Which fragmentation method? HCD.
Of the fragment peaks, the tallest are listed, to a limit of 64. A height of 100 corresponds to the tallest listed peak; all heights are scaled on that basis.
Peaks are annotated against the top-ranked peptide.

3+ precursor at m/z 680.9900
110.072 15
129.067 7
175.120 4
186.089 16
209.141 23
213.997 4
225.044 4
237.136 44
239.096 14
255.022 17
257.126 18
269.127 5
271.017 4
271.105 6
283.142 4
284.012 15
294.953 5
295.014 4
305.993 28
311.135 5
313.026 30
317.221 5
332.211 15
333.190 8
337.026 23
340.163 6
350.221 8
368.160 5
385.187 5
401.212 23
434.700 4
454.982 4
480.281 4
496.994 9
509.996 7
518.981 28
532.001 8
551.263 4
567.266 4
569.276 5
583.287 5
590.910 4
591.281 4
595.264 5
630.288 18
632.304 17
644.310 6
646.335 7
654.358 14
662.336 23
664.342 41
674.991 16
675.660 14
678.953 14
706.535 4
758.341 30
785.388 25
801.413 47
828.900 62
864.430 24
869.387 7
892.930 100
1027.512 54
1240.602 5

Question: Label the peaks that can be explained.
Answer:
175.120  y1
333.190  y3
591.281  y5
801.413  y7
401.212  y7(2+)
1027.512  y9
785.388  y14(2+)
828.900  y15(2+)
892.930  y17(2+)
129.067  b2
257.126  b3
385.187  b5
368.160  b5-17
674.991  precursor-18(3+)
186.089  GQ internal

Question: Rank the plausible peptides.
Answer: AGQGASSSRPDPEPLEEGTR (confidence 90%)

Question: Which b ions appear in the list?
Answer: b2, b3 and b5.

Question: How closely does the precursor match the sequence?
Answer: That is an error of -1.3 ppm, since the calculated m/z is 680.9909.